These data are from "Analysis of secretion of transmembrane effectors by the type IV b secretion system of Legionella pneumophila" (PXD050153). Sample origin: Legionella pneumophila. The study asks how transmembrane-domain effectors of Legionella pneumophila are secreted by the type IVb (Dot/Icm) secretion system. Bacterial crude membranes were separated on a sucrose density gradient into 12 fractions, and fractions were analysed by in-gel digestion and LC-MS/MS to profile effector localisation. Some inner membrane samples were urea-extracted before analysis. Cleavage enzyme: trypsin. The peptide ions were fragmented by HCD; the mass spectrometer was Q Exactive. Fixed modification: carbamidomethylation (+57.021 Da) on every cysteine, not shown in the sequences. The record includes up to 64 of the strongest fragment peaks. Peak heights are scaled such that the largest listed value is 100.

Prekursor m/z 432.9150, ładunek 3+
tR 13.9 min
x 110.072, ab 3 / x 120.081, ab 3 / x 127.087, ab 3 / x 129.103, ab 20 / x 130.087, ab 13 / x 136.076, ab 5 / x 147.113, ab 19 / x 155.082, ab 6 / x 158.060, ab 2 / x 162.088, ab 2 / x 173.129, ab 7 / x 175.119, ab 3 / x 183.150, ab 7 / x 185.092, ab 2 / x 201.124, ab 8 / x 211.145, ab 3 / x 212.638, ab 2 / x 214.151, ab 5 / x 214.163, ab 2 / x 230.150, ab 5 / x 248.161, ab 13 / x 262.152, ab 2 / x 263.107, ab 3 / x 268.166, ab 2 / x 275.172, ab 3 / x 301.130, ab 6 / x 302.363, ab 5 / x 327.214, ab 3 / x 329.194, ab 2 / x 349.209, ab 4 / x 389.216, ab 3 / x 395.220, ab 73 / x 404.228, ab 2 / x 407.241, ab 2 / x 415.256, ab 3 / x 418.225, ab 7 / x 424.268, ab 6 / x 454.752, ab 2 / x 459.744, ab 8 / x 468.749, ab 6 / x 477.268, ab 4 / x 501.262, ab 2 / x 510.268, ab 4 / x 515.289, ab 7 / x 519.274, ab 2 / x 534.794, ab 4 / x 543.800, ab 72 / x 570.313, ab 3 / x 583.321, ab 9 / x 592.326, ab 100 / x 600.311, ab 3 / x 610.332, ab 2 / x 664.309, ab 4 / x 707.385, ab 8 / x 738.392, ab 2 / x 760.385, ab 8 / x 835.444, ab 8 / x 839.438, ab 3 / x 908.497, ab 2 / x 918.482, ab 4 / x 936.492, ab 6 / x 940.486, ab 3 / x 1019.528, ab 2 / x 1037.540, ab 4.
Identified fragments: 127.087 PG-CO internal, 129.103 y(1)-H2O, 130.087 y(1)-NH3, 147.113 y(1), 155.082 PG internal, 183.150 a(2), 211.145 b(2), 230.150 y(2)-H2O, 248.161 y(2), 268.166 b(3), 327.214 GIR internal, 349.209 y(3), 395.220 y(11)+++, 424.268 PGIR internal, 477.268 y(4), 515.289 y(9)++, 534.794 y(10)-H2O++, 543.800 y(10)++, 583.321 y(11)-H2O++, 592.326 y(11)++, 760.385 y(7)
Proposed sequence: IPGIRPGEQTTK
Estimated probability: 99%
Molecular formula: C56H97N17O18
Monoisotopic mass: 1295.7197 Da
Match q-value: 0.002
Source protein: Protein translocase subunit SecY (secY, A0A2S6FBB3)
Protein positions: 350-361
Protein's organism: Legionella pneumophila
Measured neutral mass: 1295.723 Da
Specificity: one end was not made by the enzyme